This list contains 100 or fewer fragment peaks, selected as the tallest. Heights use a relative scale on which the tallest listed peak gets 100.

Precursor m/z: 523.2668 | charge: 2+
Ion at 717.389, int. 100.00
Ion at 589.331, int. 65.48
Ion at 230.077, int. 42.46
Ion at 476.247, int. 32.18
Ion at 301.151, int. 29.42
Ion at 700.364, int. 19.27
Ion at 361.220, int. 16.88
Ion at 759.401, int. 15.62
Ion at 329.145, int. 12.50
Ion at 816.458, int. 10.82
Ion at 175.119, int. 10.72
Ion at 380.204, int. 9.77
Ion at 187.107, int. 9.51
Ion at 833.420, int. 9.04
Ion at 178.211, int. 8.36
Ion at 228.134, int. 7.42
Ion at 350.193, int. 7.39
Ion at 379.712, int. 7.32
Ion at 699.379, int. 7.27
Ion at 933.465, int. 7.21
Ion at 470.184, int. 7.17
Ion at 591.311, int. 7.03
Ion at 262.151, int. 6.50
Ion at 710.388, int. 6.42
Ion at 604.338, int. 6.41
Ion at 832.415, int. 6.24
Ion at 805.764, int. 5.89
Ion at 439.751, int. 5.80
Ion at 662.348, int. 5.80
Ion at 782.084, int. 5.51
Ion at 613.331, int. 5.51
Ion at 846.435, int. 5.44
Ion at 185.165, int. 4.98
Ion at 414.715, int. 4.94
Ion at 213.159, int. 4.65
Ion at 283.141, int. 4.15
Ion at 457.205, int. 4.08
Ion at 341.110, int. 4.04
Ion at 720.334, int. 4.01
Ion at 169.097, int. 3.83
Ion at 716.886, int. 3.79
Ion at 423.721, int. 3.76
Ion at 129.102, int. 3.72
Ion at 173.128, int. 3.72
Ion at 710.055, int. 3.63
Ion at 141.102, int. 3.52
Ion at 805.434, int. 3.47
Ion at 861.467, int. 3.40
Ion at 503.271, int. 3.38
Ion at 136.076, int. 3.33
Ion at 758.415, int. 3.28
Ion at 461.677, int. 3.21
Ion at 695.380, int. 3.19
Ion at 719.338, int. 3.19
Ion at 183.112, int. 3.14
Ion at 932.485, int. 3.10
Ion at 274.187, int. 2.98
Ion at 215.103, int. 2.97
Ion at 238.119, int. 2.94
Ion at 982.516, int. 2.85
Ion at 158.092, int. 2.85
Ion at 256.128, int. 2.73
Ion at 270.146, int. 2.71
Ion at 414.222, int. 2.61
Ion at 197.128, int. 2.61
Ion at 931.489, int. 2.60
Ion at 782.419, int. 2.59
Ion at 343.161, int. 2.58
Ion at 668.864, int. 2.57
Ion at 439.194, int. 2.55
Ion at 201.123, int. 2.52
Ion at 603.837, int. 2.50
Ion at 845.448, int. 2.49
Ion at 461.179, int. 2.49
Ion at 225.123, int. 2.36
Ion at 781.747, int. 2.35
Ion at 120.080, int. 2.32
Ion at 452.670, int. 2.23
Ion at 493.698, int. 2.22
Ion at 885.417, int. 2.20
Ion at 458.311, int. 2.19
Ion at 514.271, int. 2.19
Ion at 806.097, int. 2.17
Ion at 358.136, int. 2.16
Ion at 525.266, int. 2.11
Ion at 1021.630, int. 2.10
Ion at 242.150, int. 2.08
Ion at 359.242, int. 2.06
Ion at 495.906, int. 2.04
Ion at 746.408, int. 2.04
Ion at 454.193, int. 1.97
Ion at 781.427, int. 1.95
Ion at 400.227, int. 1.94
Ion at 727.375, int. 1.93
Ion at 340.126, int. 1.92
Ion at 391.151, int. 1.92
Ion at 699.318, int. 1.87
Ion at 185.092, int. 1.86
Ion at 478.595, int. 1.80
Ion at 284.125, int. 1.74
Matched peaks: {"175.119": "y1 +R", "274.187": "y2 +V", "361.220": "y3 +S", "476.247": "y4 +D", "589.331": "y5 +L", "717.389": "y6 +Q", "816.458": "y7 +V", "931.489": "y8 +D", "230.077": "b3 +GGD", "329.145": "b4 +V", "457.205": "b5 +Q", "158.092": "y1-NH3", "699.379": "y6-H2O", "700.364": "y6-NH3", "350.193": "y6-H2O²⁺", "439.194": "b5-H2O", "301.151": "a4", "169.097": "internal SV-H2O", "187.107": "internal SV", "215.103": "internal DV", "228.134": "internal VQ", "242.150": "internal QL", "343.161": "internal DVQ"}
Leading candidate: GGDVQLDSVR (confidence 0.99)
Error: -0.9 ppm; Cleavages seen: 8 of 9; Precursor neutral mass: 1044.519 Da; Order not shown by the fragments: none

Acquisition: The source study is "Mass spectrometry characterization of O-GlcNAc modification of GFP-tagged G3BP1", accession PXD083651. Species listed for the study: Homo sapiens and Rattus norvegicus. Experimental condition: strain: H9c2; material: cardiomyoblast cells, GFP-Trap eluate gel band; genotype: overexpression of human EGFP-G3BP1 (adenovirus); dose: MOI 50; time: 24 h after transduction; medium: DMEM with 10% fetal bovine serum; extract: GFP-Trap pull-down, in-gel trypsin digest; fraction: gel bands a-b (~79 kDa doublet). The proteins were cleaved with trypsin. Tandem mass spectra were obtained on Orbitrap Fusion Lumos by means of HCD fragmentation.